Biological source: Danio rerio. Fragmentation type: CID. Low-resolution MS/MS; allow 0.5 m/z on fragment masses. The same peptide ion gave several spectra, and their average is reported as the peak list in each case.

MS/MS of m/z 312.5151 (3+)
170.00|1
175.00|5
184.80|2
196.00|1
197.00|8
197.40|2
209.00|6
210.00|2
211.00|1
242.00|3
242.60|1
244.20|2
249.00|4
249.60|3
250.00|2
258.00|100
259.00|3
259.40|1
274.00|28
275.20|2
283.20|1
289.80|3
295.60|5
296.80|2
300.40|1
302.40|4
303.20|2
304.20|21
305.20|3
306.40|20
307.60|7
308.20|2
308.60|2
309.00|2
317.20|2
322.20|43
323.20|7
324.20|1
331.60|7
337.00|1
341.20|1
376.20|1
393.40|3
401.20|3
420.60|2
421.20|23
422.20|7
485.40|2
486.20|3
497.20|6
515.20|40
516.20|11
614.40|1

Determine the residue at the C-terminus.
R, that is, arginine.

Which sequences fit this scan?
{"SSVIQVFR": "very strong"}

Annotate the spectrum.
| m/z | ion |
|---|---|
| 258.00 | b5++ |
| 322.20 | y2 |
| 515.20 | b5 |
| 274.00 | b3 |
| 421.20 | y3 |
| 304.20 | y2-H2O |
| 306.40 | prec-H2O+++ |
| 516.20 | b5 iso1 |
| 422.20 | y3 iso1 |
| 331.60 | y5++ |
| 497.20 | b5-H2O |

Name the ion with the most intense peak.
The signal at m/z 258.00 is annotated b5++: the first 5 residues (SSVIQ), charge 2+.

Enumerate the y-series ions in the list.
y2, y3 and y5.

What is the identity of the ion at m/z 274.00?
mz=274.00; ion=b3; description=the first 3 residues (SSV), charge 1+